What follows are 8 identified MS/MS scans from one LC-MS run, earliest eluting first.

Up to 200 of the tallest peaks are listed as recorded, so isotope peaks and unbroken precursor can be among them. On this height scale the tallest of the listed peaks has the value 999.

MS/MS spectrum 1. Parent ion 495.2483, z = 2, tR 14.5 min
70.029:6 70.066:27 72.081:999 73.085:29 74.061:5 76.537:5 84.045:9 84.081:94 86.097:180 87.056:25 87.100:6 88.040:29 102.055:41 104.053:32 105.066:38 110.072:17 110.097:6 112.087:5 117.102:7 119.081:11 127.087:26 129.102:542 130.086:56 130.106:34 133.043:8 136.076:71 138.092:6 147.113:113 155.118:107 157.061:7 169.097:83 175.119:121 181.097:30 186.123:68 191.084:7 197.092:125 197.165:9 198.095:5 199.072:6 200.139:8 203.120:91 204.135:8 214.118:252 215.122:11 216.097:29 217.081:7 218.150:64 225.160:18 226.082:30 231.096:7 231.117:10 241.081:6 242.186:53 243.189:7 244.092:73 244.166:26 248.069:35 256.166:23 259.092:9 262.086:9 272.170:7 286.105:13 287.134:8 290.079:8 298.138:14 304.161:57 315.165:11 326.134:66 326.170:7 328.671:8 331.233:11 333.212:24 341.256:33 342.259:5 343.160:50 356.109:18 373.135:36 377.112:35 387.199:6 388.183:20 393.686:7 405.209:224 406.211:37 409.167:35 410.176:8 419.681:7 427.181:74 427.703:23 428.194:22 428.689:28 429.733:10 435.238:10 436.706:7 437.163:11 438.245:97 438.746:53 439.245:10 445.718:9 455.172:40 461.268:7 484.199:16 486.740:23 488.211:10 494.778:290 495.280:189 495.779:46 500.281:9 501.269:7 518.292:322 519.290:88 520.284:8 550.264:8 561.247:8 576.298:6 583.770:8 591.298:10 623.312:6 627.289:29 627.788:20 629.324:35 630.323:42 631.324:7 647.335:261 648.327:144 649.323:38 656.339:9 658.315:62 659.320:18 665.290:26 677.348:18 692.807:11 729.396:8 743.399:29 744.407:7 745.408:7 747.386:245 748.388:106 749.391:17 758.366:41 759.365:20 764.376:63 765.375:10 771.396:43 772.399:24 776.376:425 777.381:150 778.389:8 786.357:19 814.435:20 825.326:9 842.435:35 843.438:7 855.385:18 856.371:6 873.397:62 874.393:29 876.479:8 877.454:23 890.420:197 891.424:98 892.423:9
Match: VNEELTER (very strong)
Peak assignments:
175.119: y1
304.161: y2
405.209: y3
518.292: y4
647.335: y5
776.376: y6
890.420: y7
445.718: y7++
214.118: b2
343.160: b3
287.134: y2-NH3
387.199: y3-H2O
388.183: y3-NH3
500.281: y4-H2O
501.269: y4-NH3
629.324: y5-H2O
758.366: y6-H2O
873.397: y7-NH3
436.706: y7-H2O++
197.092: b2-NH3
326.134: b3-NH3
455.172: b4-NH3
186.123: a2
315.165: a3
216.097: internal NE-CO
226.082: internal NE-H2O
231.096: internal TE
241.081: internal EE-H2O
244.092: internal NE
259.092: internal EE
373.135: internal NEE
72.081: immonium V
74.061: immonium T
84.045: immonium E-H2O
86.097: immonium L/I
87.056: immonium N
102.055: immonium E
112.087: immonium R-NH3
73.085: immonium V M+1
87.100: immonium L/I M+1
198.095: b2-NH3 M+1
215.122: b2 M+1
406.211: y3 M+1
759.365: y6-H2O M+1
777.381: y6 M+1
778.389: y6 M+2
874.393: y7-NH3 M+1
891.424: y7 M+1
892.423: y7 M+2
Further peaks fit a co-eluting peptide: VMSC[Carbamidomethyl]EISTDKEGK, charge 3, m/z 495.23; its peaks: y1 147.113, y2 204.135, b2 231.117, y4 461.268, y5 576.298, y6 677.348, y7 764.376

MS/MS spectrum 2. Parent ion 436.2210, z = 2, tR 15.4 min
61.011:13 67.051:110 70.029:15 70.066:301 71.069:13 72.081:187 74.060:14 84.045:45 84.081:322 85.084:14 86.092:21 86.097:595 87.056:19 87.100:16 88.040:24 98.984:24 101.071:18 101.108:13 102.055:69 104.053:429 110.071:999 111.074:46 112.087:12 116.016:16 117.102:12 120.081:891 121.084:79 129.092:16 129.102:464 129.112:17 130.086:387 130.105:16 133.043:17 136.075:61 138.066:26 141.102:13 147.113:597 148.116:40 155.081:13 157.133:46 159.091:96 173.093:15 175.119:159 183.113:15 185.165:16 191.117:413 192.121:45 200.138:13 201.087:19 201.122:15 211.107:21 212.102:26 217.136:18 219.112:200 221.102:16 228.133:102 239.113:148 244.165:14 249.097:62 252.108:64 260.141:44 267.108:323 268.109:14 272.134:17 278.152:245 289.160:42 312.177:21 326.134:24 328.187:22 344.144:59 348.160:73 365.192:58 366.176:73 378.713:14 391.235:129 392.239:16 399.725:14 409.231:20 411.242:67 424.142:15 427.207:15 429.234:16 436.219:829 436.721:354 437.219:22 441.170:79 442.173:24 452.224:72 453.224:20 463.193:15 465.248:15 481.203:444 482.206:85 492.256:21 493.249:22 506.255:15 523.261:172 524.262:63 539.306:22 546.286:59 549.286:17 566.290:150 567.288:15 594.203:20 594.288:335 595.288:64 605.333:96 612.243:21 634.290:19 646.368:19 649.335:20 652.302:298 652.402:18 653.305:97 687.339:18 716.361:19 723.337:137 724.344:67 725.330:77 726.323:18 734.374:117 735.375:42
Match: HEVDIMK (very strong)
Peak assignments:
147.113: y1
278.152: y2
391.235: y3
605.333: y5
734.374: y6
267.108: b2
366.176: b3
481.203: b4
594.288: b5
725.330: b6
129.102: y1-H2O
130.086: y1-NH3
260.141: y2-H2O
716.361: y6-H2O
249.097: b2-H2O
463.193: b4-H2O
239.113: a2
566.290: a5
436.219: p++
326.134: internal EVD-H2O
328.187: internal VDI
344.144: internal EVD
72.081: immonium V
84.045: immonium E-H2O
84.081: immonium K-NH3
86.097: immonium L/I
88.040: immonium D
101.108: immonium K
102.055: immonium E
104.053: immonium M
110.071: immonium H
85.084: immonium K-NH3 M+1
87.100: immonium L/I M+1
111.074: immonium H M+1
130.105: y1-H2O M+1
148.116: y1 M+1
268.109: b2 M+1
392.239: y3 M+1
436.721: p++ M+1
437.219: p++ M+2
482.206: b4 M+1
567.288: a5 M+1
595.288: b5 M+1
735.375: y6 M+1
Further peaks fit a co-eluting peptide: FAEAYNR, charge 2, m/z 435.71; its peaks: y1 175.119, b2 219.112, y2 289.160, y3 452.224, y4 523.261, y5 652.302, y6 723.337

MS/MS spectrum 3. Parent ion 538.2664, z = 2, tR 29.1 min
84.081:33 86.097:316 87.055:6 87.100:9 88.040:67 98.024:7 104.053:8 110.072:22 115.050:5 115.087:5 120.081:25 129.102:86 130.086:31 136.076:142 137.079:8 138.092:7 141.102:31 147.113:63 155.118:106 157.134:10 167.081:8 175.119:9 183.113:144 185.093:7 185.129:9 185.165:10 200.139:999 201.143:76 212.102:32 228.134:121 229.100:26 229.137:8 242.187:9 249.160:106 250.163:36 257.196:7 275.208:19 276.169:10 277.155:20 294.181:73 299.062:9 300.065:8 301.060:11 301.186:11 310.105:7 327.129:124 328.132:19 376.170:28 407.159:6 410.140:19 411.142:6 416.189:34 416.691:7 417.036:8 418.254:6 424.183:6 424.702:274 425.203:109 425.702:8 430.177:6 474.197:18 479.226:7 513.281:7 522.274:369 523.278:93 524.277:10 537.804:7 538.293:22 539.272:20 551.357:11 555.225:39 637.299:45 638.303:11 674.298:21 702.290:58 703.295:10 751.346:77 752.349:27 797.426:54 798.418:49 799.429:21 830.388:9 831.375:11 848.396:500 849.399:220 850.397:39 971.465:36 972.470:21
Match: NLPNDPMFK (very strong)
Peak assignments:
147.113: y1
294.181: y2
522.274: y4
637.299: y5
751.346: y6
848.396: y7
424.702: y7++
228.134: b2
129.102: y1-H2O
130.086: y1-NH3
276.169: y2-H2O
277.155: y2-NH3
830.388: y7-H2O
831.375: y7-NH3
416.189: y7-NH3++
87.055: a1
200.139: a2
212.102: internal PN
229.100: internal PM
327.129: internal PND
376.170: internal PMF
424.183: internal PNDP
555.225: internal PNDPM
702.290: internal PNDPMF
84.081: immonium K-NH3
86.097: immonium L/I
88.040: immonium D
104.053: immonium M
120.081: immonium F
87.100: immonium L/I M+1
201.143: a2 M+1
229.137: b2 M+1
328.132: internal PND M+1
416.691: y7-NH3++ M+1
425.203: y7++ M+1
425.702: y7++ M+2
523.278: y4 M+1
524.277: y4 M+2
638.303: y5 M+1
703.295: internal PNDPMF M+1
752.349: y6 M+1
849.399: y7 M+1
850.397: y7 M+2

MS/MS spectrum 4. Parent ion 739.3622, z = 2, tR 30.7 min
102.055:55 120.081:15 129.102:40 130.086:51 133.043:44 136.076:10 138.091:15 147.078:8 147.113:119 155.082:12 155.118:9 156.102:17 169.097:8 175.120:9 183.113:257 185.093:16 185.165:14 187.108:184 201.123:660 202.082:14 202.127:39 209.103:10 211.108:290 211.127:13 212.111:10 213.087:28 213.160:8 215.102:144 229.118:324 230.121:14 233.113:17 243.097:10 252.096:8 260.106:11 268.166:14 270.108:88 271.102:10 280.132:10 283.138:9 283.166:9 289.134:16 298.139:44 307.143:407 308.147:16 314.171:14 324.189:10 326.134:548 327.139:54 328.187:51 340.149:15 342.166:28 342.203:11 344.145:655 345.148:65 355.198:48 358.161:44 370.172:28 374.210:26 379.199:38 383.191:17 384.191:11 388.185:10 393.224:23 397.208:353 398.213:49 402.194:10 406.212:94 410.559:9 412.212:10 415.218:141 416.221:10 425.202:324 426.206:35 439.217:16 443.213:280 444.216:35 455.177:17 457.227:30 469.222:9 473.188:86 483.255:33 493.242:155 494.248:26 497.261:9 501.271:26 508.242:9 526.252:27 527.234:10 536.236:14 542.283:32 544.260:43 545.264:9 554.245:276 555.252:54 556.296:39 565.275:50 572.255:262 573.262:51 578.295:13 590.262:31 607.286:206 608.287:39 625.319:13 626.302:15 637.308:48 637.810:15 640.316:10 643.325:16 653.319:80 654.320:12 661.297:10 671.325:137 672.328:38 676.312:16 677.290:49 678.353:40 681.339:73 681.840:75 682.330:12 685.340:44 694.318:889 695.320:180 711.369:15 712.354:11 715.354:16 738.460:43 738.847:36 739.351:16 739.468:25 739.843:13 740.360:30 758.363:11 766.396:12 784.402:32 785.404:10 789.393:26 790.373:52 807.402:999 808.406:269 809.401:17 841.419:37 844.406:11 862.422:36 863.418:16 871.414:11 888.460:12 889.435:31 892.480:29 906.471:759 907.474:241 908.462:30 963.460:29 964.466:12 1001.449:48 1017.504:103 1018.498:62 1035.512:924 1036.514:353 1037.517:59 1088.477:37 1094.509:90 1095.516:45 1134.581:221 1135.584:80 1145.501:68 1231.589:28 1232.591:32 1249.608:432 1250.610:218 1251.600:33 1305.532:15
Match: EVDVEVISNSVC[Carbamidomethyl]K (very strong)
Peak assignments:
147.113: y1
307.143: y2
406.212: y3
493.242: y4
607.286: y5
694.318: y6
807.402: y7
906.471: y8
1035.512: y9
1134.581: y10
1249.608: y11
229.118: b2
344.145: b3
443.213: b4
572.255: b5
671.325: b6
784.402: b7
129.102: y1-H2O
130.086: y1-NH3
289.134: y2-H2O
590.262: y5-NH3
676.312: y6-H2O
677.290: y6-NH3
789.393: y7-H2O
790.373: y7-NH3
888.460: y8-H2O
1017.504: y9-H2O
1231.589: y11-H2O
1232.591: y11-NH3
211.108: b2-H2O
326.134: b3-H2O
425.202: b4-H2O
554.245: b5-H2O
653.319: b6-H2O
766.396: b7-H2O
102.055: a1
201.123: a2
415.218: a4
544.260: a5
643.325: a6
169.097: internal SV-H2O
185.165: internal VI-CO
187.108: internal SV
202.082: internal SN
213.160: internal VI
215.102: internal VD
260.106: internal VC[Carbamidomethyl]
314.171: internal VDV
324.189: internal EVI-H2O
328.187: internal VEV
342.203: internal EVI
388.185: internal SNSV
133.043: immonium C(cam)
202.127: a2 M+1
212.111: b2-H2O M+1
230.121: b2 M+1
308.147: y2 M+1
327.139: b3-H2O M+1
345.148: b3 M+1
416.221: a4 M+1
426.206: b4-H2O M+1
444.216: b4 M+1
494.248: y4 M+1
545.264: a5 M+1
555.252: b5-H2O M+1
573.262: b5 M+1
608.287: y5 M+1
654.320: b6-H2O M+1
672.328: b6 M+1
695.320: y6 M+1
785.404: b7 M+1
808.406: y7 M+1
907.474: y8 M+1
1018.498: y9-H2O M+1
1036.514: y9 M+1
1037.517: y9 M+2
1135.584: y10 M+1
1250.610: y11 M+1

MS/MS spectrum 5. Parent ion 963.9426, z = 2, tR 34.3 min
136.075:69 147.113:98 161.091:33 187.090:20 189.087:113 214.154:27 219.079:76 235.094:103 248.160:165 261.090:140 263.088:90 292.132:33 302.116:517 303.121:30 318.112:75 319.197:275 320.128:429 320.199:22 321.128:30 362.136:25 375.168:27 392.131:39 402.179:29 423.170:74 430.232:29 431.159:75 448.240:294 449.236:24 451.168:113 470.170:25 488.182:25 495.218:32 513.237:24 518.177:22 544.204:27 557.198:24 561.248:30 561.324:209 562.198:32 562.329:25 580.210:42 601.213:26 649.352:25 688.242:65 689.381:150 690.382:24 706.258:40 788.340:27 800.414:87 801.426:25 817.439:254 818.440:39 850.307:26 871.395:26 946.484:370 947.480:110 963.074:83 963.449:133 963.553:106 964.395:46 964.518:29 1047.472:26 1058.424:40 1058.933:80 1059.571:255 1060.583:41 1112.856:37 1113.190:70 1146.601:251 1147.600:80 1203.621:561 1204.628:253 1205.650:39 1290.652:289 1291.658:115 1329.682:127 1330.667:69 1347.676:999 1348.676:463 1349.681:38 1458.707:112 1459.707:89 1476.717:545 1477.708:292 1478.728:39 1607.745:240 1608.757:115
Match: TSMMEGSGSLEQQLEATK (very strong)
Peak assignments:
147.113: y1
248.160: y2
319.197: y3
448.240: y4
561.324: y5
689.381: y6
817.439: y7
946.484: y8
1059.571: y9
1146.601: y10
1203.621: y11
1290.652: y12
1347.676: y13
1476.717: y14
1607.745: y15
189.087: b2
320.128: b3
451.168: b4
580.210: b5
430.232: y4-H2O
800.414: y7-NH3
1458.707: y14-H2O
302.116: b3-H2O
562.198: b5-H2O
706.258: b7-H2O
850.307: b9-H2O
161.091: a2
292.132: a3
423.170: a4
219.079: internal SM
235.094: internal MM-CO
261.090: internal ME
263.088: internal MM
318.112: internal MEG
392.131: internal MME
303.121: b3-H2O M+1
320.199: y3 M+1
321.128: b3 M+1
562.329: y5 M+1
690.382: y6 M+1
818.440: y7 M+1
947.480: y8 M+1
1060.583: y9 M+1
1147.600: y10 M+1
1204.628: y11 M+1
1291.658: y12 M+1
1348.676: y13 M+1
1349.681: y13 M+2
1459.707: y14-H2O M+1
1477.708: y14 M+1
1608.757: y15 M+1

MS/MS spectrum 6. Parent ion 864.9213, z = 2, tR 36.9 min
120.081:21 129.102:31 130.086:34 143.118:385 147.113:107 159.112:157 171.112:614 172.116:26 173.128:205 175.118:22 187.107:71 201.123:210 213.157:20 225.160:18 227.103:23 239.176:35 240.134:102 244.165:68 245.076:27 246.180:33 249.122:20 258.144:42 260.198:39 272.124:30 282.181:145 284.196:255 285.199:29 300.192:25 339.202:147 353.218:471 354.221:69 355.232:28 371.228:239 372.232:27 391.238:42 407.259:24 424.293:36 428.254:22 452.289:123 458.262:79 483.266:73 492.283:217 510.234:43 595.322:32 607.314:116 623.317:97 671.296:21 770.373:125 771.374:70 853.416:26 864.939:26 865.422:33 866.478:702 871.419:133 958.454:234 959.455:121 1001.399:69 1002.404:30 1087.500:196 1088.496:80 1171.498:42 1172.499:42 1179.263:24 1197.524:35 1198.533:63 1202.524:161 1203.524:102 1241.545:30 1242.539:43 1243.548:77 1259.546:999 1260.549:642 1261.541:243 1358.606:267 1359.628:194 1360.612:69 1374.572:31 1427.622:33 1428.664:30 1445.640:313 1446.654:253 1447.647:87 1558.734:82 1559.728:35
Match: AVLSVGDESTYDTMIK (very strong)
Peak assignments:
147.113: y1
260.198: y2
391.238: y3
492.283: y4
607.314: y5
770.373: y6
871.419: y7
958.454: y8
1087.500: y9
1202.524: y10
1259.546: y11
1358.606: y12
1445.640: y13
1558.734: y14
171.112: b2
284.196: b3
371.228: b4
129.102: y1-H2O
130.086: y1-NH3
853.416: y7-H2O
1241.545: y11-H2O
671.296: y12-NH3++
1427.622: y13-H2O
353.218: b4-H2O
452.289: b5-H2O
143.118: a2
159.112: internal SV-CO
173.128: internal LS-CO
187.107: internal SV
201.123: internal LS
245.076: internal DE
272.124: internal VGD
282.181: internal VLS-H2O
300.192: internal VLS
172.116: b2 M+1
285.199: b3 M+1
354.221: b4-H2O M+1
372.232: b4 M+1
771.374: y6 M+1
959.455: y8 M+1
1088.496: y9 M+1
1203.524: y10 M+1
1260.549: y11 M+1
1446.654: y13 M+1
1447.647: y13 M+2
1559.728: y14 M+1
Further peaks fit a co-eluting peptide: LLQMAGIEDC[Carbamidomethyl]YTSAR, charge 2, m/z 864.41; its peaks: y1 175.118, b3 355.232, y8 1001.399, y10 1171.498, y11 1242.539

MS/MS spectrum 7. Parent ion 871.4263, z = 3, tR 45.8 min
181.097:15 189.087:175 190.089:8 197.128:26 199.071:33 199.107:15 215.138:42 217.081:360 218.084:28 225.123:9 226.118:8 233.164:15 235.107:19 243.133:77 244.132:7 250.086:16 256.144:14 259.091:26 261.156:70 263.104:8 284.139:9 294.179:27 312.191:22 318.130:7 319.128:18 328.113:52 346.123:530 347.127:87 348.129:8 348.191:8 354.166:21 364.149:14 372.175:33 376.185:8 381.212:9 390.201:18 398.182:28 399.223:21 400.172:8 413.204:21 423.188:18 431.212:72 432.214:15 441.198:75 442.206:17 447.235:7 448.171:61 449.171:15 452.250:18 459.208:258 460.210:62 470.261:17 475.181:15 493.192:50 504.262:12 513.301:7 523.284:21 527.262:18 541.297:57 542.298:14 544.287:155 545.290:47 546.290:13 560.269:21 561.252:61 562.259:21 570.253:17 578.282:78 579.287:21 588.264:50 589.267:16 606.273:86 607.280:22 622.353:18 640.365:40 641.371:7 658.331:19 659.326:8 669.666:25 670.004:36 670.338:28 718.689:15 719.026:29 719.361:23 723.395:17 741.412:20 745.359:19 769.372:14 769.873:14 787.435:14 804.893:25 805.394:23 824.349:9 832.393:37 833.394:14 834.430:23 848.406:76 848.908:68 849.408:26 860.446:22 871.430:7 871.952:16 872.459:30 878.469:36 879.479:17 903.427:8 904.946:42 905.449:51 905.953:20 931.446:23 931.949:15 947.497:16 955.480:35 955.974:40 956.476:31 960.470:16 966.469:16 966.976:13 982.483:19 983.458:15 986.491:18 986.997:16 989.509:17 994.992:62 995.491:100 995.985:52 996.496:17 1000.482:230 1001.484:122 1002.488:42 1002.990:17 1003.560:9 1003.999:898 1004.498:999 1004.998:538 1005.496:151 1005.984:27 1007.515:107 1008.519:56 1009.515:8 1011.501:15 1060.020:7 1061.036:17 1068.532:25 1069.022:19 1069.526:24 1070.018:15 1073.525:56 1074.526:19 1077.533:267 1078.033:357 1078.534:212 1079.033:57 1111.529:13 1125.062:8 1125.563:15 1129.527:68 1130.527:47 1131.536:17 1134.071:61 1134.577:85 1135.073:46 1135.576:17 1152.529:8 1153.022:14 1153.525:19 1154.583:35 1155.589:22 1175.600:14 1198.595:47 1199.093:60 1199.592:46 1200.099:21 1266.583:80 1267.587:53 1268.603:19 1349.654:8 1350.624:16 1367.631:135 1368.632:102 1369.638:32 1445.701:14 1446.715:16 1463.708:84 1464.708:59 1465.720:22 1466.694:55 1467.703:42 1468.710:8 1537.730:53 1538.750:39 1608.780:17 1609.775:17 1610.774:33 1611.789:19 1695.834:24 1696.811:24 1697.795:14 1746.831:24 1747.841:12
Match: SEELFPTLSAAVTHEPASSNPWNK (very strong)
Peak assignments:
261.156: y2
447.235: y3
544.287: y4
658.331: y5
745.359: y6
832.393: y7
903.427: y8
1000.482: y9
1129.527: y10
1266.583: y11
1367.631: y12
1466.694: y13
1537.730: y14
769.372: y14++
1608.780: y15
804.893: y15++
848.406: y16++
904.946: y17++
955.480: y18++
1003.999: y19++
1077.533: y20++
1134.071: y21++
1198.595: y22++
217.081: b2
346.123: b3
459.208: b4
606.273: b5
244.132: y2-NH3
527.262: y4-NH3
983.458: y9-NH3
994.992: y19-H2O++
995.491: y19-NH3++
1068.532: y20-H2O++
1125.062: y21-H2O++
1125.563: y21-NH3++
199.071: b2-H2O
328.113: b3-H2O
441.198: b4-H2O
588.264: b5-H2O
986.491: b9-H2O
189.087: a2
318.130: a3
431.212: a4
578.282: a5
181.097: internal PT-H2O
197.128: internal TL-H2O
199.107: internal PT
215.138: internal TL
225.123: internal EL-H2O
243.133: internal EL
256.144: internal PW-CO
259.091: internal EE
284.139: internal PW
294.179: internal PTL-H2O
312.191: internal PTL
354.166: internal EEL-H2O
372.175: internal EEL
390.201: internal ELF
398.182: internal NPW
399.223: internal PTLS
470.261: internal PTLSA
541.297: internal PTLSAA
190.089: a2 M+1
218.084: b2 M+1
347.127: b3 M+1
348.129: b3 M+2
432.214: a4 M+1
460.210: b4 M+1
542.298: internal PTLSAA M+1
545.290: y4 M+1
546.290: y4 M+2
579.287: a5 M+1
589.267: b5-H2O M+1
607.280: b5 M+1
769.873: y14++ M+1
805.394: y15++ M+1
833.394: y7 M+1
848.908: y16++ M+1
849.408: y16++ M+2
905.449: y17++ M+1
905.953: y17++ M+2
955.974: y18++ M+1
956.476: y18++ M+2
995.985: y19-NH3++ M+1
1001.484: y9 M+1
1002.488: y9 M+2
1004.498: y19++ M+1
1004.998: y19++ M+2
1005.496: y19++ M+3
1078.033: y20++ M+1
1078.534: y20++ M+2
1079.033: y20++ M+3
1130.527: y10 M+1
1131.536: y10 M+2
1134.577: y21++ M+1
1135.073: y21++ M+2
1135.576: y21++ M+3
1199.093: y22++ M+1
1199.592: y22++ M+2
1200.099: y22++ M+3
1267.587: y11 M+1
1368.632: y12 M+1
1369.638: y12 M+2
1467.703: y13 M+1
1468.710: y13 M+2
1609.775: y15 M+1

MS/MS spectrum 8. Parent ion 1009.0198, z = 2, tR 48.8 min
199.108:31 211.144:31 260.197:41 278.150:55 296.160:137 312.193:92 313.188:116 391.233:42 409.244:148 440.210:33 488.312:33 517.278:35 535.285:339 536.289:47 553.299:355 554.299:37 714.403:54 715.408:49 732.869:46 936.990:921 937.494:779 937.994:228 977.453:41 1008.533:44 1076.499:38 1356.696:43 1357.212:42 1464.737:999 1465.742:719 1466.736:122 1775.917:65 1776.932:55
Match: GSPPTIPGNSTLMFEVELK (strong)
Peak assignments:
260.197: y2
488.312: y4
1464.737: y13
732.869: y13++
1775.917: y16
936.990: y17++
440.210: b5
553.299: b6
535.285: b6-H2O
199.108: internal PT
211.144: internal IP
278.150: internal PPT-H2O
296.160: internal PPT
312.193: internal PTI
409.244: internal PPTI
536.289: b6-H2O M+1
554.299: b6 M+1
937.494: y17++ M+1
937.994: y17++ M+2
1465.742: y13 M+1
1466.736: y13 M+2
1776.932: y16 M+1

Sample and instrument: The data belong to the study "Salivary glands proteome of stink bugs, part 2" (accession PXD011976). Sample from Nezara viridula. Conditions of this sample: material: salivary glands; sex and stage: mature female; extract: soluble protein extract, trypsin digest. The peptides come from proteins digested with trypsin. The spectra were recorded on Q Exactive Plus.